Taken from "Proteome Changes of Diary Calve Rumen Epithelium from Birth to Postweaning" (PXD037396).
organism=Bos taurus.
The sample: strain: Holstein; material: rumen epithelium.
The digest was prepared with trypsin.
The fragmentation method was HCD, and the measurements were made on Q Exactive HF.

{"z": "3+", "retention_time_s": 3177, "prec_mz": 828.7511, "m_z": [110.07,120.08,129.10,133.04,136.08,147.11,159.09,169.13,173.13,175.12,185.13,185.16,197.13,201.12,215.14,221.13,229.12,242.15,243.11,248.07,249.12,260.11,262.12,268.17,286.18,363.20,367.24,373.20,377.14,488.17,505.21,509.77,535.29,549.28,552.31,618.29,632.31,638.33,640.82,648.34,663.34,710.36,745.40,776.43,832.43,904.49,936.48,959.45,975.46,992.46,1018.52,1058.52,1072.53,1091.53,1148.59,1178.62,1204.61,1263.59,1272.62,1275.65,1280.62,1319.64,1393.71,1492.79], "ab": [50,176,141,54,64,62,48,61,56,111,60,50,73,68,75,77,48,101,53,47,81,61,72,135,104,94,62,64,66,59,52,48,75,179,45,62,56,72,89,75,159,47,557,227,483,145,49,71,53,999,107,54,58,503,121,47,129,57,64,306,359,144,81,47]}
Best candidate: KSATFQIQNFDIVC[Carbamidomethyl]SPVWTSR
Probability correct: 99%
Mods: carbamidomethylation on C14
Calculated mass: 2483.2267 Da
Backbone bonds with an ion: 15 of 20
Measured neutral mass: 2483.231 Da
Ion assignments: 175.12 is y1, 363.20 is y3, 549.28 is y4, 648.34 is y5, 745.40 is y6, 373.20 is y6++, 832.43 is y7, 992.46 is y8, 1091.53 is y9, 1204.61 is y10, 1319.64 is y11, 535.29 is b5, 663.34 is b6, 776.43 is b7, 904.49 is b8, 1018.52 is b9, 509.77 is b9++, 1280.62 is b11, 640.82 is b11++, 1393.71 is b12, 1492.79 is b13, 1263.59 is b11-NH3, 169.13 is internal-PV-CO, 197.13 is internal-PV, 221.13 is internal-TF-CO, 242.15 is internal-QI, 243.11 is internal-QN, 249.12 is internal-TF, 260.11 is internal-VC[Carbamidomethyl], 262.12 is internal-NF, 505.21 is internal-QNFD, 120.08 is imm. F, 133.04 is imm. C(cam), 159.09 is imm. W